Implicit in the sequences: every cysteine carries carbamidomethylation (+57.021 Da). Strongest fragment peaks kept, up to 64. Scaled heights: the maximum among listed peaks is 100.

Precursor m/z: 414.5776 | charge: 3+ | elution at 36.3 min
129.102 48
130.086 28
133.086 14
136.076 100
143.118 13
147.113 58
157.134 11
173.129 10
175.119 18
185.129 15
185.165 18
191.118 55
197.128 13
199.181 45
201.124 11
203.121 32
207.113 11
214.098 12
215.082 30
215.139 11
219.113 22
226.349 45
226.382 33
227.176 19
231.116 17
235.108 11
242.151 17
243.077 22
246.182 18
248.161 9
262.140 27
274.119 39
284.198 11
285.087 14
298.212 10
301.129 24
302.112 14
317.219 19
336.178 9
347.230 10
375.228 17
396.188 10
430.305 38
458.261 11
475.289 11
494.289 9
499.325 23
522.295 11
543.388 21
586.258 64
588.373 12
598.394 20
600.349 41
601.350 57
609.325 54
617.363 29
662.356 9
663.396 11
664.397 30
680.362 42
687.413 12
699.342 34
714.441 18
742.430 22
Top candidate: GREQDLILAVK
Est. probability: 99%
Mods: none; Calculated mass: 1240.7139 Da; Matched intensity: 21%; Bond coverage: 6 of 10; Protein: Caskin-2 (CASKIN2, Q8WXE0)
Assigned peaks: 129.10 is y1-H2O | 130.09 is y1-NH3 | 147.11 is y1 | 246.18 is y2 | 317.22 is y3 | 430.31 is y4 | 543.39 is y5 | 586.26 is b5 | 699.34 is b6

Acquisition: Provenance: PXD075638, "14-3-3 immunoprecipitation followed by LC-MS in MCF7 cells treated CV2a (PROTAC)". The material is from Homo sapiens. The sample: strain: MCF7; material: cells; extract: pan-14-3-3 immunoprecipitation. The peptides come from proteins digested with trypsin. The spectra come from Orbitrap Exploris 480, and fragmentation was by HCD.